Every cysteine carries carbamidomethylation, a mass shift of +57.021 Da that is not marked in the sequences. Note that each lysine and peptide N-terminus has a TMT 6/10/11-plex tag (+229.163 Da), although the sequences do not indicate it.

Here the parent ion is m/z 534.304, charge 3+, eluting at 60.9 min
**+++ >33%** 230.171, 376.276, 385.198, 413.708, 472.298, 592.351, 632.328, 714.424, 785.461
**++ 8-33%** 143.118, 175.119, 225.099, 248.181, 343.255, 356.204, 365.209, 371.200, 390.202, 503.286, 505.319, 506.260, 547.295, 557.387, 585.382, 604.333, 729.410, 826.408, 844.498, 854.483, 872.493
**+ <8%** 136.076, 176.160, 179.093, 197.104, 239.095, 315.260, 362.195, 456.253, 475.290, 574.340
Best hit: LEIEASHSEK (99%)
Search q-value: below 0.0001 | Protein match: Microtubule-associated tumor suppressor 1 homolog (Mtus1, Q5HZI1) | Position in protein: 989-998 | Organism: Mus musculus | Measured neutral mass: 1599.890 Da
Peak labels: 376.276 [y1], 505.319 [y2], 592.351 [y3], 729.410 [y4], 365.209 [y4^2], 343.255 [b1], 472.298 [b2], 585.382 [b3], 714.424 [b4], 785.461 [b5], 872.493 [b6], 574.340 [y3-H2O], 356.204 [y4-H2O^2], 854.483 [b6-H2O], 315.260 [a1], 557.387 [a3], 844.498 [a6], 197.104 [int SH-CO], 225.099 [int SH], 230.171 [whole tag]

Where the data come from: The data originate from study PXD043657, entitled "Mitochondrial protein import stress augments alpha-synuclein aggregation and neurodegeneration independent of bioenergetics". This one is from Mus musculus. Sample details: material: spinal cord, Triton X-100 insoluble fraction; extract: 0.5% Triton X-100 insoluble fraction. Digest: trypsin. Run on Orbitrap Fusion Lumos.